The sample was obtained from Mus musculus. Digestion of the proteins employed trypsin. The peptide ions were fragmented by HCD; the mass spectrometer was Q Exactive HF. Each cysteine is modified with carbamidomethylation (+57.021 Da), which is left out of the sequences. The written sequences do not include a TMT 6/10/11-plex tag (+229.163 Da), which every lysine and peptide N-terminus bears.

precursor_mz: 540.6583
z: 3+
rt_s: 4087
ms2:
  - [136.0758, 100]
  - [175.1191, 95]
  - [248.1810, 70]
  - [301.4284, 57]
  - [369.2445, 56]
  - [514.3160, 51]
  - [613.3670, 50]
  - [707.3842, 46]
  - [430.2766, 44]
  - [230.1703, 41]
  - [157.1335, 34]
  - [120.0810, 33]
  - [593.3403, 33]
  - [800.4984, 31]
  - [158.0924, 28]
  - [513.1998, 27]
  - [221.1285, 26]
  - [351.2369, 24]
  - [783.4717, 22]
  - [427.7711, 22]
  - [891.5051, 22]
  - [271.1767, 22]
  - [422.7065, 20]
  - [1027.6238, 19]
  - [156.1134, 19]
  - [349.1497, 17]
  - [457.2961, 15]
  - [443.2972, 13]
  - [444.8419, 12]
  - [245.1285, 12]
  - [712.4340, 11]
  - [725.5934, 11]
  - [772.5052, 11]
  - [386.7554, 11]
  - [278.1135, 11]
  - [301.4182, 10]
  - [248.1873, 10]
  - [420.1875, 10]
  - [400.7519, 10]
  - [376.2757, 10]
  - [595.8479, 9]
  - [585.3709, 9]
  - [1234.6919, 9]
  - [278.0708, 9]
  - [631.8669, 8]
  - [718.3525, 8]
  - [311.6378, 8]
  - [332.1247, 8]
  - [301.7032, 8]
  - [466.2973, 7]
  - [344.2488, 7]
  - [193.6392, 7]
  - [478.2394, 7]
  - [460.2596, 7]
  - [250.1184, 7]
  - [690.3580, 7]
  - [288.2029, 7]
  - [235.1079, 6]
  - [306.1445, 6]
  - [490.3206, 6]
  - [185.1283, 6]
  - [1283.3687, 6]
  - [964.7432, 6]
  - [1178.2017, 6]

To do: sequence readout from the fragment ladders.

Precursor neutral mass is 1618.953 Da (m/z 540.6583, charge state 3+).

Reading from the C-terminal end, the y series starts at water plus a proton (19.018):
y1 175.1191: +156.1013 = R
y2 288.2029: +113.0838 = L/I
y4 430.2766: +142.0737 = a mass that would fit A + A
y5 593.3403: +163.0637 = Y
y6 707.3842: +114.0439 = N
y8 891.5051: +184.1209 = tentatively A + L/I, order unknown
y(n) 1234.6919: +343.1868 = an unassigned stretch
Beyond the last y ion, up to the whole peptide (MH+): 385.27 = R with the terminal +229.16

b ladder from the N-terminus, baseline proton = 1.007:
b(n) 800.4984: +799.4911 = an unassigned stretch
b(n) 1027.6238: +227.1254 = tentatively A + R, or L/I + N, or Q + V, order unknown

Across the two ladders, b 800.4984 to the complement of y 891.5051: 71.04 = A
Across the two ladders, b 800.4984 to the complement of y 707.3842: 113.09 = L/I

Combined: R[343.1868]ALNY[142.0737]LR. These steps give only the mass of each gap. L = Leu or Ile.

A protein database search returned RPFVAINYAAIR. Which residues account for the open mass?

- PFV: calculated 343.190, observed 343.1868
- AA: calculated 142.074, observed 142.0737
Its calculated mass is 1618.951 Da, and the precursor gives 1618.953.

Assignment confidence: firm
Identified fragments:
y1	175.1191
y2	288.2029
y4	430.2766
y5	593.3403
y6	707.3842
y8	891.5051
y11	1234.6919
b1++	193.6392
b5	800.4984
b5++	400.7519
b6++	457.2961
b7	1027.6238
b7++	514.3160
b8++	595.8479
y1-NH3	158.0924
y2-NH3	271.1767
y6-NH3	690.3580
b2-NH3	466.2973
b3-NH3	613.3670
b4-NH3	712.4340
b5-NH3	783.4717
a5	772.5052
internal AI-CO	157.1335
internal AI	185.1283
internal YA	235.1079
internal PF	245.1285
internal NY-CO	250.1184
internal NY	278.1135
internal YAA	306.1445
internal NYA	349.1497
internal NYAA	420.1875
imm. F	120.0810
imm. Y	136.0758
intact tag	230.1703